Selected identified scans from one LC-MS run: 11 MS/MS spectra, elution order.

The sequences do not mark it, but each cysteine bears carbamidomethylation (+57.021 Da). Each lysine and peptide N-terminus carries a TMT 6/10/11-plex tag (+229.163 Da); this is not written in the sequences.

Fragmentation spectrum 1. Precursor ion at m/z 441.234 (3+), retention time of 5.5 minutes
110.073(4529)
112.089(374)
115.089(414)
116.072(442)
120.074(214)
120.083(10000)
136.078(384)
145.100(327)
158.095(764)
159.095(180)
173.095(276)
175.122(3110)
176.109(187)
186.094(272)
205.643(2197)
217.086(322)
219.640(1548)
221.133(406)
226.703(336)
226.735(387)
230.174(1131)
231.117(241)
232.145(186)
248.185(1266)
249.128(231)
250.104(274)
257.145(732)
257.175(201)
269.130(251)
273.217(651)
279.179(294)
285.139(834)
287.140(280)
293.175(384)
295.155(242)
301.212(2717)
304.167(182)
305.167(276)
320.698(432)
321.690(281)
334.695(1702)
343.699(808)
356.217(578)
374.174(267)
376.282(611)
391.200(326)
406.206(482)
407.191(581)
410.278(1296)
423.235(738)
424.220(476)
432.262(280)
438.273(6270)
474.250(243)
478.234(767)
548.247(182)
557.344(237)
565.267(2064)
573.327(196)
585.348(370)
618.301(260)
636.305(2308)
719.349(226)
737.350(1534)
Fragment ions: 110.073 [immonium H], 112.089 [immonium R-NH3], 120.083 [immonium F], 145.100 [internal TA-CO], 158.095 [y1-NH3], 159.095 [y1-NH3 13C], 173.095 [internal TA], 175.122 [y1], 217.086 [internal SE], 219.640 [b2++], 221.133 [internal FT-CO], 230.174 [intact tag], 231.117 [internal FT-H2O], 249.128 [internal FT], 257.145 [internal HF-CO], 273.217 [a1], 285.139 [internal HF], 287.140 [y2-NH3], 293.175 [b3++], 301.212 [b1], 304.167 [y2], 334.695 [b4-H2O++], 343.699 [b4++], 374.174 [y3-NH3], 391.200 [y3], 410.278 [a2], 438.273 [b2], 478.234 [y4], 557.344 [a3], 565.267 [y5], 585.348 [b3], 636.305 [y6], 719.349 [y7-H2O], 737.350 [y7]
Best hit: AHFTASSSER (99%)
Stretches of unproven order: none

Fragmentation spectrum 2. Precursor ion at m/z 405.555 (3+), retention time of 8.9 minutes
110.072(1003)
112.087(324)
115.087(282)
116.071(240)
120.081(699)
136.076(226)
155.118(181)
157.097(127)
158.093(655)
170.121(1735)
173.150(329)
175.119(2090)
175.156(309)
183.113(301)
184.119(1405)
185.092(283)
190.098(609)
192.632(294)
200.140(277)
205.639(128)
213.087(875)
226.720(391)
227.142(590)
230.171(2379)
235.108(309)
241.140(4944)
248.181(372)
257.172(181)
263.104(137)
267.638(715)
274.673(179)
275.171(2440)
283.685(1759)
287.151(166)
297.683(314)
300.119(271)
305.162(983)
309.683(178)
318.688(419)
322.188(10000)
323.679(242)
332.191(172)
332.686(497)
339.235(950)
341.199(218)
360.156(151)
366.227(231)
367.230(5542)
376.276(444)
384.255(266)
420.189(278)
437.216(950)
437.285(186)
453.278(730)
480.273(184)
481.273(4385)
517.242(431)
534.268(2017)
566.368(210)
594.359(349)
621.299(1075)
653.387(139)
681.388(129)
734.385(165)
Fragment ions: 110.072 [immonium H], 112.087 [immonium R-NH3], 120.081 [immonium F], 157.097 [internal SP-CO], 158.093 [y1-NH3], 175.119 [y1], 184.119 [b1++], 185.092 [internal SP], 213.087 [internal PD], 230.171 [intact tag], 235.108 [internal DF-CO], 241.140 [b2++], 263.104 [internal DF], 267.638 [y4++], 297.683 [b3++], 300.119 [internal SPD], 305.162 [y2-NH3], 322.188 [y2], 332.191 [b4-H2O++], 332.686 [b4-NH3++], 339.235 [a1], 341.199 [b4++], 360.156 [internal PDF], 367.230 [b1], 420.189 [y3-NH3], 437.216 [y3], 453.278 [a2], 481.273 [b2], 517.242 [y4-NH3], 534.268 [y4], 566.368 [a3], 594.359 [b3], 621.299 [y5], 653.387 [a4], 681.388 [b4], 734.385 [y6]
Best hit: HNLSPDFR (90%)
Stretches of unproven order: none

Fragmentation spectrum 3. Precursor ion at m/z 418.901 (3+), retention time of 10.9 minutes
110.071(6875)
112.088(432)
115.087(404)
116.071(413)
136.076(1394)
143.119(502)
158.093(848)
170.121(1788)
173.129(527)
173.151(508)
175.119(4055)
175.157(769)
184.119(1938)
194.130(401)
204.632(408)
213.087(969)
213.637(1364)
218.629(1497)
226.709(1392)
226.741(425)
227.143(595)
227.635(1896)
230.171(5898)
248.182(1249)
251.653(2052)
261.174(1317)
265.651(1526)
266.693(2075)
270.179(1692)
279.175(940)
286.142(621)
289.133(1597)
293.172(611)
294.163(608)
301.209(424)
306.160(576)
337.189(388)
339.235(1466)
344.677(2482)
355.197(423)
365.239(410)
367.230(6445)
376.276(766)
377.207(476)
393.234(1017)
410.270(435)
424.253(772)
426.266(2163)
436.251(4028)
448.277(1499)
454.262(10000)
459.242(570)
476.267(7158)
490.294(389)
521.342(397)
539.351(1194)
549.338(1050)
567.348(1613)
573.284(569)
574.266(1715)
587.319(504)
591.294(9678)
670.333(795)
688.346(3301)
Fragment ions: 110.071 [immonium H], 112.088 [immonium R-NH3], 158.093 [y1-NH3], 175.119 [y1], 184.119 [b1++], 213.087 [internal PD], 218.629 [b2-H2O++], 227.635 [b2++], 230.171 [intact tag], 286.142 [internal DGL], 289.133 [y2-NH3], 306.160 [y2], 339.235 [a1], 344.677 [y6++], 367.230 [b1], 426.266 [a2], 436.251 [b2-H2O], 454.262 [b2], 459.242 [y4-NH3], 476.267 [y4], 539.351 [a3], 549.338 [b3-H2O], 567.348 [b3], 573.284 [y5-H2O], 574.266 [y5-NH3], 591.294 [y5], 670.333 [y6-H2O], 688.346 [y6]
Best hit: HSLPDGLMR (90%)
Stretches of unproven order: G6-L7

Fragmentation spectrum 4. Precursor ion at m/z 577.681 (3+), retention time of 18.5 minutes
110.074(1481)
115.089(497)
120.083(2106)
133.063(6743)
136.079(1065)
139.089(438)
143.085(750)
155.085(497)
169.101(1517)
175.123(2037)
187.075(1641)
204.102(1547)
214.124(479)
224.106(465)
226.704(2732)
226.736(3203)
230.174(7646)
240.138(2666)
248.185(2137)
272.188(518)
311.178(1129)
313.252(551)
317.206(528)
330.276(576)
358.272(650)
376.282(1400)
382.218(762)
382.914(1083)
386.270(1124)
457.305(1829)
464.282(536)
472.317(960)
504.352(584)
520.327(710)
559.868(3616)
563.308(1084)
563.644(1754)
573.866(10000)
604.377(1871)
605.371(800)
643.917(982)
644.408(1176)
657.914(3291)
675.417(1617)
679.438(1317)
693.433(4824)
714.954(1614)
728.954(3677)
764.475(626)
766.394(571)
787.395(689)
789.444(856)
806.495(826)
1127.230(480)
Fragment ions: 115.089 [internal AA-CO], 120.083 [immonium F], 133.063 [y1], 143.085 [internal AA], 169.101 [internal PA], 187.075 [y2-NH3], 204.102 [y2], 214.124 [internal AAA], 230.174 [intact tag], 240.138 [internal PAA], 311.178 [internal PAAA], 358.272 [a2], 382.218 [internal PAAAA], 386.270 [b2], 457.305 [b3], 472.317 [internal NK], 573.866 [b7++], 604.377 [b4], 605.371 [b4 13C], 657.914 [b9++], 675.417 [b5], 693.433 [b10++], 728.954 [b11++], 764.475 [b12++]
Best hit: GVAFANKPAAAAAN (99%)
Stretches of unproven order: G1-V2, N6-K7, P8-A9

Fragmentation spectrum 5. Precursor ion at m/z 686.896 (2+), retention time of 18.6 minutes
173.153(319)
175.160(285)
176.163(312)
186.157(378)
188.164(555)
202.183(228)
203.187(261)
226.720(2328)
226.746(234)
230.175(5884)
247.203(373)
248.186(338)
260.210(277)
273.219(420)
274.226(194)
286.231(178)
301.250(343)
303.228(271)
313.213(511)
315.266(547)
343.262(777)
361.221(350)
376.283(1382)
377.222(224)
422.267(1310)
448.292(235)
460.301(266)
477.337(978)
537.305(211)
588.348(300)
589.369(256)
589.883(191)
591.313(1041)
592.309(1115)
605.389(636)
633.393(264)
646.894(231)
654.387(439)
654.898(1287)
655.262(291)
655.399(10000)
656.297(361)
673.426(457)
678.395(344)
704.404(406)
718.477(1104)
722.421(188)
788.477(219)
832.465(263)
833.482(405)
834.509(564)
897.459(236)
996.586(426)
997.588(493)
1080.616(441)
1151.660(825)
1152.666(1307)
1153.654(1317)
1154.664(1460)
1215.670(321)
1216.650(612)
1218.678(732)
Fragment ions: 230.175 [intact tag], 376.283 [y1], 377.222 [b1], 460.301 [y2-NH3], 477.337 [y2], 588.348 [y3-NH3], 591.313 [b3-CH4SO], 605.389 [y3], 654.898 [precursor-CH4SO++], 678.395 [precursor-NH3++], 704.404 [b4-CH4SO], 718.477 [y4], 832.465 [b5-CH4SO], 833.482 [y5], 996.586 [y6], 997.588 [y6 13C]
Best hit: M[+15.9949]YDIQTK (90%)
Stretches of unproven order: none

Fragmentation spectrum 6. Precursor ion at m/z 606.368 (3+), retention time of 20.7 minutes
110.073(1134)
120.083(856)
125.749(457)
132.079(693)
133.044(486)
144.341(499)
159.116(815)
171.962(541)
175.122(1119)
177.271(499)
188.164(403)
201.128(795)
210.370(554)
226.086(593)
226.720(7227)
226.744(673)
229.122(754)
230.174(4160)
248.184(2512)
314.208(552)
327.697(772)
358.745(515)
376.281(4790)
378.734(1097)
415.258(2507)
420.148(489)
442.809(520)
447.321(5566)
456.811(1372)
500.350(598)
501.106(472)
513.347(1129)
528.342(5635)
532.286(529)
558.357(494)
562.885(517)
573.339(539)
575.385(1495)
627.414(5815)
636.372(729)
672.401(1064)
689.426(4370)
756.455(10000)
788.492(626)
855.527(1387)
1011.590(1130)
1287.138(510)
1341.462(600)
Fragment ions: 201.128 [internal VE-CO], 229.122 [internal VE], 230.174 [intact tag], 376.281 [y1], 415.258 [b3], 447.321 [y2], 500.350 [a4], 528.342 [b4], 558.357 [y3-NH3], 575.385 [y3], 627.414 [b5], 636.372 [y10-H2O++], 672.401 [y4-NH3], 689.426 [y4], 756.455 [b6], 788.492 [y5], 855.527 [b7], 1011.590 [b9-H2O]
Best hit: GGAIVEVSSVNQAK (99%)
Stretches of unproven order: G1-A3

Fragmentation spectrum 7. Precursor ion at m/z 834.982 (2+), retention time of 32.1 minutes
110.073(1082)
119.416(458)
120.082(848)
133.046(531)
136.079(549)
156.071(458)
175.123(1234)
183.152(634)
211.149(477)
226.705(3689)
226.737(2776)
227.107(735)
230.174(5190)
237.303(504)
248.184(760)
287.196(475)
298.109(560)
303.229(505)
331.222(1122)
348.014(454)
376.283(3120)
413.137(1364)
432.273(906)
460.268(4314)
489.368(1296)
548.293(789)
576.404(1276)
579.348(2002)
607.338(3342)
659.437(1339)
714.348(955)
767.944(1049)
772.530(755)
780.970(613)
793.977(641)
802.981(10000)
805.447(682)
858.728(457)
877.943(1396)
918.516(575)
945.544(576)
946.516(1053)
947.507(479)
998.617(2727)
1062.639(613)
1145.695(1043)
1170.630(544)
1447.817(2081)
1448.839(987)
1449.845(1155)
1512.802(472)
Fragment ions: 120.082 [immonium F], 230.174 [intact tag], 303.229 [a1], 331.222 [b1], 376.283 [y1], 432.273 [a2], 460.268 [b2], 489.368 [y2], 576.404 [y3], 579.348 [a3], 607.338 [b3], 659.437 [y4-CH4SO], 772.530 [y5-CH4SO], 802.981 [precursor-CH4SO++], 918.516 [a6], 946.516 [b6], 947.507 [b6 13C], 998.617 [y7-CH4SO], 1062.639 [y7], 1145.695 [y8-CH4SO]
Best hit: TEFPELM[+15.9949]SIK (99%)
Stretches of unproven order: P4-L6

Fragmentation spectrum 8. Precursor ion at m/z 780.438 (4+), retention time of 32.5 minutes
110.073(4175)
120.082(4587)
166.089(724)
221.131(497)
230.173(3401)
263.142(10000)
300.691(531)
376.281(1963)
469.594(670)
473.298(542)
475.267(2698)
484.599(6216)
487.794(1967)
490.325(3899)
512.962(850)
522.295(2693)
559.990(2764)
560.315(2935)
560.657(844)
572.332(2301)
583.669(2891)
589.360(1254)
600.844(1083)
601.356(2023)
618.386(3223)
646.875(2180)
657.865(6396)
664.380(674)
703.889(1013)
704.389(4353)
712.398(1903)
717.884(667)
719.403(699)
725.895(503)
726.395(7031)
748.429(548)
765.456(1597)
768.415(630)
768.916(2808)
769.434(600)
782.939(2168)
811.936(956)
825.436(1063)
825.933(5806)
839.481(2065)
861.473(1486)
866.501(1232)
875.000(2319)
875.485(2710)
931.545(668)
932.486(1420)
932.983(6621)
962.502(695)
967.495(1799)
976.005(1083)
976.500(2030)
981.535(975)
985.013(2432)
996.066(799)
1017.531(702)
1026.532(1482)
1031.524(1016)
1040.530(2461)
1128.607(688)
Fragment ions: 110.073 [immonium H], 120.082 [immonium F], 230.173 [intact tag], 376.281 [y1], 473.298 [y2-NH3], 484.599 [b9+++], 487.794 [b5++], 490.325 [y2], 522.295 [b10+++], 559.990 [b11+++], 560.315 [b11+++ 13C], 560.657 [b11+++ 13C2], 583.669 [b12+++], 600.844 [b7++], 601.356 [y3-NH3], 618.386 [y3], 657.865 [b8++], 664.380 [b14+++], 704.389 [internal PENHIL], 717.884 [b9-NH3++], 726.395 [b9++], 748.429 [y4-NH3], 765.456 [y4], 782.939 [b10++], 839.481 [b11++], 866.501 [y5], 875.000 [b12++], 931.545 [b13++], 981.535 [y6], 996.066 [b14++], 1128.607 [y7]
Best hit: TNDGKPENHILAIEFDTFQNK (99%)
Stretches of unproven order: T1-K5, P6-E7

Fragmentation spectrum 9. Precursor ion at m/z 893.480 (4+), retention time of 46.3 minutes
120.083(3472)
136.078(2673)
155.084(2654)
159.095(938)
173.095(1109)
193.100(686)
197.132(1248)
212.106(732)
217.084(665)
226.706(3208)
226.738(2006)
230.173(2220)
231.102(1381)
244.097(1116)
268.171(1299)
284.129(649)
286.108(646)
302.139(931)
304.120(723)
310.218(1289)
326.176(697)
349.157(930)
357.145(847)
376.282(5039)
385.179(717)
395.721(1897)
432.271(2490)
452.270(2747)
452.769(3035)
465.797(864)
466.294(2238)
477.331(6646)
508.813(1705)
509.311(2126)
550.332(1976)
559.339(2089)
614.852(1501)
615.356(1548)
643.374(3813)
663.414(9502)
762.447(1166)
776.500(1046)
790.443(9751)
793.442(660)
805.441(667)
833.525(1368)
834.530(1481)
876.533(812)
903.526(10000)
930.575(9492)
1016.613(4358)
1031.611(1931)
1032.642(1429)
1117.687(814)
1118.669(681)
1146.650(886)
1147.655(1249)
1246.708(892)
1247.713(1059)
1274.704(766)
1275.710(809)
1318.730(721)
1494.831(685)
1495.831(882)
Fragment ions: 120.083 [immonium F], 136.078 [immonium Y], 155.084 [internal PG], 159.095 [immonium W], 173.095 [internal AT], 212.106 [internal PGG], 217.084 [internal DT], 230.173 [intact tag], 231.102 [internal TE], 244.097 [internal QD], 268.171 [internal PGI], 284.129 [internal TEA-H2O], 286.108 [internal SDT-H2O], 302.139 [internal TEA], 304.120 [internal SDT], 349.157 [internal QGY], 376.282 [y1], 432.271 [b2], 465.797 [y6++], 477.331 [y2], 643.374 [b5], 663.414 [y3], 762.447 [a6], 776.500 [y4], 790.443 [b6], 833.525 [y5], 903.526 [b7], 930.575 [y6], 1016.613 [b8], 1031.611 [y7], 1117.687 [b9], 1146.650 [y8], 1147.655 [y8 13C], 1246.708 [b10], 1247.713 [b10 13C], 1274.704 [y9], 1275.710 [y9 13C], 1494.831 [y11], 1495.831 [y11 13C]
Best hit: TTPGGFLITEATGVSDTAQGYQDTPGIWTK (99%)
Stretches of unproven order: T1-T2, P3-G5, A11-Q19, G20-Y21

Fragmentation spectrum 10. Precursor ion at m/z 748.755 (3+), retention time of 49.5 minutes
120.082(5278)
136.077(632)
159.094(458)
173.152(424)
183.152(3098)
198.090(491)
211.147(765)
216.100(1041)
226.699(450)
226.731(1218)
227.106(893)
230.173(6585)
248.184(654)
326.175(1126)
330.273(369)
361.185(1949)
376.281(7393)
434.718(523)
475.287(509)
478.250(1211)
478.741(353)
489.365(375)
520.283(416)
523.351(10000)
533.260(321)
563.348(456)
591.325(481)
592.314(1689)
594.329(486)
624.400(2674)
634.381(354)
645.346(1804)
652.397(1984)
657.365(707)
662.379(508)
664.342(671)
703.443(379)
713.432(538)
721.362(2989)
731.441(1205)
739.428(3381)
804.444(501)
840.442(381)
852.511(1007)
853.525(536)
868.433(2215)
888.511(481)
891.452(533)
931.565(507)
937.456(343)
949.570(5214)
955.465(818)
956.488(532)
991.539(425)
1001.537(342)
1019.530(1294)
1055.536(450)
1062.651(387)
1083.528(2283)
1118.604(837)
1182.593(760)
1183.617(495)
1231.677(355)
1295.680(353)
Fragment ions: 120.082 [immonium F], 159.094 [immonium W], 183.152 [internal LP-CO], 198.090 [internal SQ-H2O], 211.147 [internal LP], 216.100 [internal SQ], 230.173 [intact tag], 326.175 [internal PID], 376.281 [y1], 475.287 [y6++], 523.351 [y2], 624.400 [y3], 657.365 [b4-CH4SO], 664.342 [b3], 721.362 [b4], 739.428 [y4], 804.444 [b5-CH4SO], 840.442 [a5], 852.511 [y5], 853.525 [y5 13C], 868.433 [b5], 931.565 [y6-H2O], 937.456 [b6-H2O], 949.570 [y6], 955.465 [b6], 1019.530 [b7-CH4SO], 1055.536 [a7], 1062.651 [y7], 1083.528 [b7], 1118.604 [b8-CH4SO], 1182.593 [b8], 1231.677 [b9-CH4SO], 1295.680 [b9]
Best hit: TM[+15.9949]WGFSQVLPIDTFK (99%)
Stretches of unproven order: T1-W3

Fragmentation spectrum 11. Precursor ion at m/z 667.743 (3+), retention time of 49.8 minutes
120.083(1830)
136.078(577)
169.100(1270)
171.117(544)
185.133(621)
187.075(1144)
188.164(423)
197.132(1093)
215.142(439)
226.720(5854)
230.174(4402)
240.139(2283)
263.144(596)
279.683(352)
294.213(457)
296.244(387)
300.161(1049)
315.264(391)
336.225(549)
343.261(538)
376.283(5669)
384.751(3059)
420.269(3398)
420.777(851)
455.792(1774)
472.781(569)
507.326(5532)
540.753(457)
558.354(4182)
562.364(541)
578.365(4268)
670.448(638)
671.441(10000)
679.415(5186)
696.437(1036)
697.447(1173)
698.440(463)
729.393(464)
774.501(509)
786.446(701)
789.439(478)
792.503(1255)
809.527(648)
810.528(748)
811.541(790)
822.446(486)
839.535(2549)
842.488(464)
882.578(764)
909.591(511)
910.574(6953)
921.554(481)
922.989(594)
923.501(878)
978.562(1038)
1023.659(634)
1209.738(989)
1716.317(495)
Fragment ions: 169.100 [internal PA], 171.117 [internal IG], 185.133 [internal AI], 187.075 [internal GE], 197.132 [internal LT-H2O], 215.142 [internal LT], 230.174 [intact tag], 240.139 [internal PAA], 300.161 [internal IGE], 315.264 [a1], 343.261 [b1], 376.283 [y1], 507.326 [y2], 558.354 [b3], 578.365 [y3], 671.441 [b4], 679.415 [y4], 792.503 [y5], 811.541 [a6], 839.535 [b6], 882.578 [a7], 910.574 [b7], 921.554 [y6], 978.562 [y7], 1023.659 [b8], 1209.738 [b10]
Best hit: LSQLPAAIGELTAMK (99%)
Stretches of unproven order: S2-Q3, P5-A6

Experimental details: The sample originates from Arabidopsis thaliana. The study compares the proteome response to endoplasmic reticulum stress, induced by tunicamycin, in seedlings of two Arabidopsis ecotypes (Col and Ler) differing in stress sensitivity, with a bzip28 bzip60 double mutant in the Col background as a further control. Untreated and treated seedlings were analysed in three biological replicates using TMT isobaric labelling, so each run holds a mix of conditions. Conditions of this sample: material: whole seedlings. Protein digestion was performed with trypsin. MS2 spectra: HCD, acquired on Q Exactive.